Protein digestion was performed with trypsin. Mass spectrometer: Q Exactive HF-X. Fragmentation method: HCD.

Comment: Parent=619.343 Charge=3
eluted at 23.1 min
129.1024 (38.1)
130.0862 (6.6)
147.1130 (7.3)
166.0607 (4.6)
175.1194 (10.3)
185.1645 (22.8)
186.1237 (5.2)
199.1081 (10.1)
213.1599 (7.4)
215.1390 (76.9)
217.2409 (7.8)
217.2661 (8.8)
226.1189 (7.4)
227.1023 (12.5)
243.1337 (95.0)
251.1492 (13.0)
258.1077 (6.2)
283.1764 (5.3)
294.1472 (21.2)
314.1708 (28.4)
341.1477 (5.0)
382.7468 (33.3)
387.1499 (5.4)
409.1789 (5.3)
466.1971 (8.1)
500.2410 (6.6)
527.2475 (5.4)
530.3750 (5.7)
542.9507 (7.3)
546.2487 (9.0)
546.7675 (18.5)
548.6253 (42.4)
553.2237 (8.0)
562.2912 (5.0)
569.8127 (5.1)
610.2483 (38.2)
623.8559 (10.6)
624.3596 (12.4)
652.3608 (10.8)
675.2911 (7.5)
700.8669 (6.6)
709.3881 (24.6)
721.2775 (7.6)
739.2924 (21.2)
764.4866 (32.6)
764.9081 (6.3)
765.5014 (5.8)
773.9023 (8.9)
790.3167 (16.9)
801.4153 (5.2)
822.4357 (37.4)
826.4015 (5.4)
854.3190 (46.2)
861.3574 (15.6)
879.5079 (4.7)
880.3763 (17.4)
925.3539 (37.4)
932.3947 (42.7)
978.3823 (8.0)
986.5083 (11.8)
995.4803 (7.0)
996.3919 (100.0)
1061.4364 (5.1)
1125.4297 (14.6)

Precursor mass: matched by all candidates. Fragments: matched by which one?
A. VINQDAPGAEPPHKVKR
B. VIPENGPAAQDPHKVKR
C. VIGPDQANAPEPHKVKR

B fits best. How many b and y ions does each candidate match? 7 for A, 11 for B and 7 for C.

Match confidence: secure, 99%
Assignments: y15 3+ = 548.6253 | y15 2+ = 822.4357 | y6 2+ = 382.7468 | y6 = 764.4866 | y13 2+ = 709.3881 | a2 = 185.1645 | y11 2+ M+1 = 624.3596 | y12 2+ = 652.3608 | y11 2+ = 623.8559 | y1 = 175.1194 | y14 2+ = 773.9023 | b2 = 213.1599 | y13-NH3 2+ = 700.8669 | y14-H2O 2+ = 764.9081 | y4 = 530.3750 | y7 = 879.5079